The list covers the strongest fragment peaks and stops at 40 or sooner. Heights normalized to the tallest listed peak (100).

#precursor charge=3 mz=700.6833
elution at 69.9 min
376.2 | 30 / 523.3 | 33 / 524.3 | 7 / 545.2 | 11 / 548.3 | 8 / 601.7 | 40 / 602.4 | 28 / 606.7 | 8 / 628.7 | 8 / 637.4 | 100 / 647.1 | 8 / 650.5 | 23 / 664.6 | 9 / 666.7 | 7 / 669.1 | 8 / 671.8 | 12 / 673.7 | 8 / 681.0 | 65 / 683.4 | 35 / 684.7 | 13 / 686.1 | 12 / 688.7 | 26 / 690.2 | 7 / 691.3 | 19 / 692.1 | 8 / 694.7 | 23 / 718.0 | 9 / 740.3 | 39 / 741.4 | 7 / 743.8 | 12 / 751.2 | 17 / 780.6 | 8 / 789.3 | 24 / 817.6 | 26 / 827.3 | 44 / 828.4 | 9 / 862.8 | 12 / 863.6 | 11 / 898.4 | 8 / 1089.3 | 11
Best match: (+229.16)-C(+57.02)YTGSYQLASGC(+57.02)FK(+229.16)
Chance of being right: 99%
Other contenders: none in contention
PTMs: a TMT 6/10/11-plex tag on the N-terminus, carbamidomethylation on C1, carbamidomethylation on C12 and a TMT 6/10/11-plex tag on K14
Molecular formula: C87[13C]8H144N20[15N]2O27S2
Calculated mass: 2099.0222 Da
Precursor mass error: +2.8 ppm
Explained intensity: 64%
Observed mass: 2099.028 Da
Order not shown by the fragments: C1-Q7
Labelled peaks:
637.4: b9 2+
681.0: b10 2+
827.3: y5
601.7: b8 2+
740.3: y4
683.4: y3
523.3: y2
376.2: y1
789.3: b12 2+
694.7: parent-H2O 3+
862.8: b13 2+
671.8: b10-H2O 2+
545.2: b7 2+
1089.3: b7
828.4: y5 13C
898.4: y6
741.4: y4 13C
524.3: y2 13C

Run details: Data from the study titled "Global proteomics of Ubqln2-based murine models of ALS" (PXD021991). Organisms in this study: Homo sapiens and Mus musculus. The study asks how loss or mutation of the proteasome shuttle UBQLN2, linked to familial ALS/FTD, changes the proteome of mouse neural tissue. This dataset is one TMT10-plex of hippocampus from Ubqln2 knockout and wild-type littermate male mice. It was split into 12 high-pH reversed-phase fractions, each analysed by SPS-MS3. Sample details: material: hippocampus; tmt channels: Ubqln2 knockout and wild type littermates mixed; method: TMT10-plex SPS-MS3, Orbitrap Fusion; fraction: 1. Proteins were subjected to digestion with trypsin. Fragmentation by CID. MS2 resolution: low (0.5 m/z tolerance).